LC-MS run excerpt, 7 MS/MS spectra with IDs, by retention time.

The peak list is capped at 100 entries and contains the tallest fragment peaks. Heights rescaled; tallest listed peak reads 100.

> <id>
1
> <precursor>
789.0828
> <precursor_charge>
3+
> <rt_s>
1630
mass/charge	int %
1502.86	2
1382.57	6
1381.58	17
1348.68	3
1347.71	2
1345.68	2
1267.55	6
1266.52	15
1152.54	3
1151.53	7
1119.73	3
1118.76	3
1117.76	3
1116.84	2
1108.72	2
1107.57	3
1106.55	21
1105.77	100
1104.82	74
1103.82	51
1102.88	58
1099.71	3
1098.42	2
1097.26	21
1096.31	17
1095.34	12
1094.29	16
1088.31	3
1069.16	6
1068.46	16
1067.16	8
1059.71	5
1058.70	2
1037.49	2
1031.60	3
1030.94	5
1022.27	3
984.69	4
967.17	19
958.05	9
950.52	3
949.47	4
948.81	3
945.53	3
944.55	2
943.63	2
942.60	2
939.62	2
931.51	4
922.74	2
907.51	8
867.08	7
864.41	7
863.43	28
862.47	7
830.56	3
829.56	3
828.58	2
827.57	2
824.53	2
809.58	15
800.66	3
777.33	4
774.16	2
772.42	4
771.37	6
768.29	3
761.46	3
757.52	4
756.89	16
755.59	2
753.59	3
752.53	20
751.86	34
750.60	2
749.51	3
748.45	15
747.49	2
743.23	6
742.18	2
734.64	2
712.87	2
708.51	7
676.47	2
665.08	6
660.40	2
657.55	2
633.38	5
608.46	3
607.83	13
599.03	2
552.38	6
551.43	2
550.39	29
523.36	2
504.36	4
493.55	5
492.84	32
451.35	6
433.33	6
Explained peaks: 451.35 (y1 +K[TMTpro]); 552.38 (y2 +T); 984.69 (y3 +K[TMTpro]); 492.84 (y3++); 1099.71 (y4 +D); 550.39 (y4++); 607.83 (y5++ +D); 665.08 (y6++ +N); 708.51 (y7++ +S); 1502.86 (y8 +S); 751.86 (y8++); 809.58 (y9++ +D); 867.08 (y10++ +N[Deamidated]); 931.51 (y11++ +E); 967.17 (y12++ +A); 504.36 (b2 +[TMTpro]-QA); 633.38 (b3 +E); 748.45 (b4 +N[Deamidated]); 863.43 (b5 +D); 1037.49 (b7 +SS); 1151.53 (b8 +N); 1266.52 (b9 +D); 1381.58 (b10 +D); 907.51 (b11++ +K[TMTpro]); 958.05 (b12++ or y12-H2O++); 749.51 (b4 isotope); 864.41 (b5 isotope); 1152.54 (b8 isotope); 1267.55 (b9 isotope); 1382.57 (b10 isotope)
Possible sequences:
#1 [TMTpro]-QAEN[Deamidated]DSSNDDK[TMTpro]TK[TMTpro] (firm)
Mods: a TMTpro tag on the N-terminus, deamidation on N4, a TMTpro tag on K11 and a TMTpro tag on K13
Precursor mass error: +1.7 ppm
From protein: Serrate RNA effector molecule homolog (SRRT, Q9BXP5)
Position in protein: 314-326

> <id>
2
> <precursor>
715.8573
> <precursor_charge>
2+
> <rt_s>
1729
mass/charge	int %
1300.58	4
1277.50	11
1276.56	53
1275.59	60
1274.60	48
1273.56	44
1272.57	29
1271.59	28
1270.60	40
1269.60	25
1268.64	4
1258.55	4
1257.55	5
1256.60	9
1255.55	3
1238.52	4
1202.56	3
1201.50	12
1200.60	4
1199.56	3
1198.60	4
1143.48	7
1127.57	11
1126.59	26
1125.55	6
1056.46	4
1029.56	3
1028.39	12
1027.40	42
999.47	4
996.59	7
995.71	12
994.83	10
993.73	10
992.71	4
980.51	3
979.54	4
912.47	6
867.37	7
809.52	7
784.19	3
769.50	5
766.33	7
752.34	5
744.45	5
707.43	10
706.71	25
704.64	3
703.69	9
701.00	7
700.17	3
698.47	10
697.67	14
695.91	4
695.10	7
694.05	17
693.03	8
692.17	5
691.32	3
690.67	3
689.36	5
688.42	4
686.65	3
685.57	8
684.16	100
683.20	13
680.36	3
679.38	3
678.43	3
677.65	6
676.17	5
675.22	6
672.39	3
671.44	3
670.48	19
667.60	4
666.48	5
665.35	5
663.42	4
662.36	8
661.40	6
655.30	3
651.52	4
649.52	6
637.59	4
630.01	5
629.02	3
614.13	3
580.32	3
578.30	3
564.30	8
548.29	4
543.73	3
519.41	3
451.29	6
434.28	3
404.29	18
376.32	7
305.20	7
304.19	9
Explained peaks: 519.41 (y5); 679.38 (y6 +C[Carbamidomethyl]); 766.33 (y7 +S); 867.37 (y8 +T); 1027.40 (y9 +C[Carbamidomethyl]); 404.29 (b1 +[TMTpro]-V); 564.30 (b2 +C[Carbamidomethyl]); 665.35 (b3 +T); 752.34 (b4 +S); 912.47 (b5 +C[Carbamidomethyl]); 999.47 (b6 +S); 1056.46 (b7 +G); 1143.48 (b8 +S); 1256.60 (b9 +L); 661.40 (y6-H2O); 662.36 (y6-NH3); 1125.55 (b8-H2O); 1238.52 (b9-H2O); 376.32 (a1); 706.71 (p-H2O++); 663.42 (y6-NH3 isotope); 1028.39 (y9 isotope); 1257.55 (b9 isotope)
Possible sequences:
#1 [TMTpro]-VC[Carbamidomethyl]TSC[Carbamidomethyl]SGSLR (good)
Mods: a TMTpro tag on the N-terminus, carbamidomethylation on C2 and carbamidomethylation on C5
Precursor mass error: +1.6 ppm
From protein: Arf-GAP domain and FG repeat-containing protein 1 (AGFG1, P52594)
Position in protein: 48-57

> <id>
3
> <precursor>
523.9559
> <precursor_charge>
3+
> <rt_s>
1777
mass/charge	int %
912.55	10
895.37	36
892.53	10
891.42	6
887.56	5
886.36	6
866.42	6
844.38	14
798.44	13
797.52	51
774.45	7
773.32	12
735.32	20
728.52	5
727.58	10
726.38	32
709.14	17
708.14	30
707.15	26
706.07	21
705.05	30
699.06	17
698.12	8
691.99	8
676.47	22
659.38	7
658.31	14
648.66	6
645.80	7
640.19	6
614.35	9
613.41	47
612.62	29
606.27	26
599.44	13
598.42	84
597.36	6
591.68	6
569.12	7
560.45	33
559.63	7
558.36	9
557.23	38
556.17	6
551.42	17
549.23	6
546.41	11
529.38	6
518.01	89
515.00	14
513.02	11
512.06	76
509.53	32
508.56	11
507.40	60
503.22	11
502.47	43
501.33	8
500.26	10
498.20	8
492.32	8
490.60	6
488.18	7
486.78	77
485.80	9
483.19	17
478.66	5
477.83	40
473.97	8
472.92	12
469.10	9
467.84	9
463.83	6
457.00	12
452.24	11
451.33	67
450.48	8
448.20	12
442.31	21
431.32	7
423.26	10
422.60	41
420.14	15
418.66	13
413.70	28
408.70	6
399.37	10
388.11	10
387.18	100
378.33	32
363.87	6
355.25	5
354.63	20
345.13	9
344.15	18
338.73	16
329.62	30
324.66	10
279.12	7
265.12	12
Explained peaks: 451.33 (y1 +K[TMTpro]); 598.42 (y2 +F); 726.38 (y3 +Q); 363.87 (y3++); 797.52 (y4 +A); 399.37 (y4++); 912.55 (y5 +N[Deamidated]); 457.00 (y5++); 507.40 (y6++ +T); 557.23 (b2 +[TMTpro]-DH); 279.12 (b2++); 658.31 (b3 +T); 329.62 (b3++); 773.32 (b4 +N[Deamidated]); 387.18 (b4++); 844.38 (b5 +A); 422.60 (b5++); 486.78 (b6++ +Q); 560.45 (b7++ +F); 529.38 (a2); 518.01 (p-H2O+++); 452.24 (y1 isotope); 558.36 (b2 isotope); 599.44 (y2 isotope); 659.38 (b3 isotope); 727.58 (y3 isotope); 774.45 (b4 isotope); 798.44 (y4 isotope)
Possible sequences:
#1 [TMTpro]-DHTN[Deamidated]AQFK[TMTpro] (firm)
Mods: a TMTpro tag on the N-terminus, deamidation on N4 and a TMTpro tag on K8
Precursor mass error: +0.9 ppm
From protein: NADH dehydrogenase [ubiquinone] iron-sulfur protein 3, mitochondrial (NDUFS3, O75489)
Position in protein: 102-109

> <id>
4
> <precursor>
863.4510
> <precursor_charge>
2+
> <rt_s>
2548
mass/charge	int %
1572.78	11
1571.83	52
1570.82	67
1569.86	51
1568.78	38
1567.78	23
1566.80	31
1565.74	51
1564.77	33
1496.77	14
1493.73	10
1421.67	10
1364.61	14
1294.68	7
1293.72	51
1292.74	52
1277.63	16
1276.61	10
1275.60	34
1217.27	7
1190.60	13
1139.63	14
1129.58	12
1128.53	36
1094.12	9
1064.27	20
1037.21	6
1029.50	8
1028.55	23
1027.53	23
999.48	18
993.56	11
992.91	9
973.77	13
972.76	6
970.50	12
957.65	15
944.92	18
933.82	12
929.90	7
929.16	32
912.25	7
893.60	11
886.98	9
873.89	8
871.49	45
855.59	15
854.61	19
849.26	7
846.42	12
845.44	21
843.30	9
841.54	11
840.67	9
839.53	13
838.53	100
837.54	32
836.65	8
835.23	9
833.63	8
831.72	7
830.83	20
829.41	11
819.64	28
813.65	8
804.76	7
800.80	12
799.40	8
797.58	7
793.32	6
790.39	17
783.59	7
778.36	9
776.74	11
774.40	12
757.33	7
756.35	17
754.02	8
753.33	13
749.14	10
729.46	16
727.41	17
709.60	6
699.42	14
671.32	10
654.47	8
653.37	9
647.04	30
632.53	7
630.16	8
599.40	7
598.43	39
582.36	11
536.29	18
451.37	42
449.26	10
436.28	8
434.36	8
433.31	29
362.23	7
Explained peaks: 451.37 (y1 +K[TMTpro]); 598.43 (y2 +F); 727.41 (y3 +E); 970.50 (y5 +N[Deamidated]Q); 1027.53 (y6 +G); 1190.60 (y7 +Y); 1277.63 (y8 +S); 1364.61 (y9 +S); 362.23 (b1 +[TMTpro]-G); 449.26 (b2 +S); 536.29 (b3 +S); 699.42 (b4 +Y); 756.35 (b5 +G); 871.49 (b6 +N[Deamidated]); 999.48 (b7 +Q); 1128.53 (b8 +E); 1275.60 (b9 +F); 433.31 (y1-H2O); 837.54 (y4-H2O); 838.53 (y4-NH3); 671.32 (a4); 854.61 (p-H2O++); 599.40 (y2 isotope); 757.33 (b5 isotope); 839.53 (y4-NH3 isotope); 1129.58 (b8 isotope); 1276.61 (b9 isotope)
Possible sequences:
#1 [TMTpro]-GSSYGN[Deamidated]QEFK[TMTpro] (firm)
Mods: a TMTpro tag on the N-terminus, deamidation on N6 and a TMTpro tag on K10
Precursor mass error: +0.5 ppm
From protein: 1-acyl-sn-glycerol-3-phosphate acyltransferase gamma (AGPAT3, Q9NRZ7)
Position in protein: 364-373

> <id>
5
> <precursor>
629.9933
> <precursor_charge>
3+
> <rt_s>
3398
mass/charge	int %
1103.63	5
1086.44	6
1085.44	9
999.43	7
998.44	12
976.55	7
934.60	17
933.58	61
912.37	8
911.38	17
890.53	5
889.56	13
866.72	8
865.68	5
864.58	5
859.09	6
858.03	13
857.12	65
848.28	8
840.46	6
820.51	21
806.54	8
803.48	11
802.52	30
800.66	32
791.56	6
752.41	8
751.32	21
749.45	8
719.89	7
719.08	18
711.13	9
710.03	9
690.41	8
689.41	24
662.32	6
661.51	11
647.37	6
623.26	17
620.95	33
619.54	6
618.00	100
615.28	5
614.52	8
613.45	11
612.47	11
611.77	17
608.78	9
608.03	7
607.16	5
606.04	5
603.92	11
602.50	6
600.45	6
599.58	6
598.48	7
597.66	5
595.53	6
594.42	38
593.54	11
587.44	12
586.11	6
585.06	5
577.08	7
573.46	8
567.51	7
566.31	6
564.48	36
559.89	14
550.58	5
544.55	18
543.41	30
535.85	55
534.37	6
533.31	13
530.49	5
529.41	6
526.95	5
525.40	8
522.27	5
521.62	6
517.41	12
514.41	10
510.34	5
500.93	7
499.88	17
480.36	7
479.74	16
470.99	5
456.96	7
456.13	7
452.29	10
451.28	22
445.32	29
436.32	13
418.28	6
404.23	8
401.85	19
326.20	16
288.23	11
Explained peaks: 288.23 (y2 +IR); 451.28 (y3 +Y); 566.31 (y4 +D); 623.26 (y5 +G); 751.32 (y6 +Q); 911.38 (y7 +C[Carbamidomethyl]); 998.44 (y8 +S); 499.88 (y8++); 1085.44 (y9 +S); 543.41 (y9++); 404.23 (b1 +[TMTpro]-V); 533.31 (b2 +E); 689.41 (b4 +VG); 802.52 (b5 +L); 889.56 (b6 +S); 976.55 (b7 +S); 661.51 (b10++ +C[Carbamidomethyl]QG); 719.08 (b11++ +D); 800.66 (b12++ +Y); 857.12 (b13++ +I); 479.74 (b7-H2O++); 559.89 (b8-H2O++); 710.03 (b11-H2O++); 690.41 (b4 isotope); 752.41 (y6 isotope); 803.48 (b5 isotope); 890.53 (b6 isotope); 912.37 (y7 isotope); 999.43 (y8 isotope); 1086.44 (y9 isotope)
Possible sequences:
#1 [TMTpro]-VEVGLSSC[Carbamidomethyl]QGDYIR selected as M+1 (firm)
Mods: a TMTpro tag on the N-terminus and carbamidomethylation on C8
From protein: Pre-mRNA-splicing factor ATP-dependent RNA helicase DHX16 (DHX16, O60231)
Position in protein: 925-938

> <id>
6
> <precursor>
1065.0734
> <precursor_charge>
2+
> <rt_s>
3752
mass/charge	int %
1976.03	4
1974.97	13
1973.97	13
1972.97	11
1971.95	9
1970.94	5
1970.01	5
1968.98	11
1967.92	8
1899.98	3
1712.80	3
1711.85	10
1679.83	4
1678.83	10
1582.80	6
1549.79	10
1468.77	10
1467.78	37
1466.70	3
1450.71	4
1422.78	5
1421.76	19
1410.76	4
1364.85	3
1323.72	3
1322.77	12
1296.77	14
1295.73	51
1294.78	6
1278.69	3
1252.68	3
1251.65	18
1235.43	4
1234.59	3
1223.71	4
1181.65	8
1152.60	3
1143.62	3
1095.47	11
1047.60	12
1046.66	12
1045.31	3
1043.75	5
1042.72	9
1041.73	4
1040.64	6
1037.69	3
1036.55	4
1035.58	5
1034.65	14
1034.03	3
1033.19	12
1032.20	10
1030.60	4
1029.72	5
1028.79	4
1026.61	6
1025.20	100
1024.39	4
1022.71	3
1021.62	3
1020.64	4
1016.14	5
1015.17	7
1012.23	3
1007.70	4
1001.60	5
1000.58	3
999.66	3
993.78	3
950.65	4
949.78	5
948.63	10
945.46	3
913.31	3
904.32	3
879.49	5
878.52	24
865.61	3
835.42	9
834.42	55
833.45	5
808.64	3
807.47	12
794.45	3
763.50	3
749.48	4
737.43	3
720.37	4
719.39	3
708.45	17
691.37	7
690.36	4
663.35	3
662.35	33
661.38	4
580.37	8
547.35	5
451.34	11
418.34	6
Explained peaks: 451.34 (y1 +K[TMTpro]); 580.37 (y2 +E); 708.45 (y3 +Q); 807.47 (y4 +V); 878.52 (y5 +A); 1034.65 (y7 +GV); 1181.65 (y8 +F); 1295.73 (y9 +N); 1410.76 (y10 +N[Deamidated]); 1467.78 (y11 +G); 1582.80 (y12 +D); 1711.85 (y13 +E); 418.34 (b1 +[TMTpro]-I); 547.35 (b2 +E); 662.35 (b3 +D); 719.39 (b4 +G); 834.42 (b5 +N[Deamidated]); 948.63 (b6 +N); 1095.47 (b7 +F); 1152.60 (b8 +G); 1251.65 (b9 +V); 1322.77 (b10 +A); 1421.76 (b11 +V); 1549.79 (b12 +Q); 1678.83 (b13 +E); 690.36 (y3-H2O); 1278.69 (y9-NH3); 1450.71 (y11-NH3); 1234.59 (b9-NH3); 663.35 (b3 isotope); 808.64 (y4 isotope); 835.42 (b5 isotope); 879.49 (y5 isotope); 949.78 (b6 isotope); 1035.58 (y7 isotope); 1252.68 (b9 isotope); 1296.77 (y9 isotope); 1323.72 (b10 isotope); 1422.78 (b11 isotope); 1468.77 (y11 isotope); 1679.83 (b13 isotope); 1712.80 (y13 isotope)
Possible sequences:
#1 [TMTpro]-IEDGN[Deamidated]NFGVAVQEK[TMTpro] (good)
#2 [TMTpro]-IEDGNN[Deamidated]FGVAVQEK[TMTpro] (speculative)
Positional isomers that this scan does not fully resolve.
Mods: a TMTpro tag on the N-terminus, deamidation on N5 and a TMTpro tag on K14
Precursor mass error: +1.2 ppm
From protein: Proteasome activator complex subunit 1 (PSME1, Q06323)
Position in protein: 142-155

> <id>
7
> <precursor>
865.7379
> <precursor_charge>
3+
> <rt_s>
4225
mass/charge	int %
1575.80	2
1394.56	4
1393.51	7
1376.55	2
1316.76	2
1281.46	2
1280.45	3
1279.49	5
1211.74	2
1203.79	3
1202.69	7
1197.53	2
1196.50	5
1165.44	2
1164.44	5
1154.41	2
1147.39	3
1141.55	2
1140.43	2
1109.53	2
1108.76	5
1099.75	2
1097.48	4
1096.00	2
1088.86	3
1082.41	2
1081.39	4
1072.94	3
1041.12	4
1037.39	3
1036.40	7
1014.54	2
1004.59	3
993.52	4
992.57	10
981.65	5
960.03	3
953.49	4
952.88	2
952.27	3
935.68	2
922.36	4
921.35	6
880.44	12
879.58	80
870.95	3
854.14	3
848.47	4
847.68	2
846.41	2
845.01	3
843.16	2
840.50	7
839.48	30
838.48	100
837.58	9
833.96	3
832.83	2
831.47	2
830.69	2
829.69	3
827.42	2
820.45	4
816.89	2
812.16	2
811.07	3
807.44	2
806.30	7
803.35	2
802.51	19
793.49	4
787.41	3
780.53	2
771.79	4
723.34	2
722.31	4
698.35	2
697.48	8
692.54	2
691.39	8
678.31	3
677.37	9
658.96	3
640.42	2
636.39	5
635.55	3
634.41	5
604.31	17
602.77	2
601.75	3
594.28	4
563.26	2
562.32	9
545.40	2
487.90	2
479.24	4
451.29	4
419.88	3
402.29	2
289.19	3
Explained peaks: 289.19 (y2 +NR); 402.29 (y3 +I); 562.32 (y4 +C[Carbamidomethyl]); 677.37 (y5 +D); 806.30 (y6 +E); 921.35 (y7 +N[Deamidated]); 1036.40 (y8 +D); 1164.44 (y9 +Q); 1279.49 (y10 +D); 640.42 (y10++); 1393.51 (y11 +N); 697.48 (y11++); 802.51 (y13++ +PL); 879.58 (y15++ +PG); 952.88 (y16++ +F); 981.65 (y17++ +G); 634.41 (b3 +[TMTpro]-DLT); 691.39 (b4 +G); 838.48 (b5 +F); 992.57 (b7 +PG); 1202.69 (b9 +PL); 1316.76 (b10 +N); 658.96 (b10++); 780.53 (b12++ +DQ); 837.58 (b13++ +D); 960.03 (b15++ +N[Deamidated]E); 1097.48 (b17++ +DC[Carbamidomethyl]); 1147.39 (y9-NH3); 820.45 (b5-H2O); 563.26 (y4 isotope); 678.31 (y5 isotope); 692.54 (b4 isotope); 807.44 (y6 isotope); 839.48 (b5 isotope); 922.36 (y7 isotope); 993.52 (b7 isotope); 1037.39 (y8 isotope); 1165.44 (y9 isotope); 1203.79 (b9 isotope); 1280.45 (y10 isotope); 1394.56 (y11 isotope)
Possible sequences:
#1 [TMTpro]-DLTGFPGPLNDQDN[Deamidated]EDC[Carbamidomethyl]INR (firm)
Mods: a TMTpro tag on the N-terminus, deamidation on N14 and carbamidomethylation on C17
Precursor mass error: +1.5 ppm
From protein: Alpha-2-macroglobulin (A2M, P01023)
Position in protein: 626-645

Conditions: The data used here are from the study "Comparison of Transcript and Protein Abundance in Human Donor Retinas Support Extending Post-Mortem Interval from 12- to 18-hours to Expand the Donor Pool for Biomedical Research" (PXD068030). Sampled organism(s): Homo sapiens. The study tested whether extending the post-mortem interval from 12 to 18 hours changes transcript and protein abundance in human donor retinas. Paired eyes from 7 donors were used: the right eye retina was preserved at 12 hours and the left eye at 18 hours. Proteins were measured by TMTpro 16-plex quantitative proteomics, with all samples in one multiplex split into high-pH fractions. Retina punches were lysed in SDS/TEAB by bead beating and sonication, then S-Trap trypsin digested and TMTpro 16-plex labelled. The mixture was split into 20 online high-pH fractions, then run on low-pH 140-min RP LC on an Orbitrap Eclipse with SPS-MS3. The sample: material: retina (macular punch inferior to fovea); mixed in multiplex: post-mortem interval 12 h and 18 h, 7 donors; fraction: high pH fraction 21% acetonitrile. Proteins were cut into peptides with trypsin. Acquisition: CID on Orbitrap Eclipse. Fragments were measured at unit resolution, so match them within 0.5 m/z.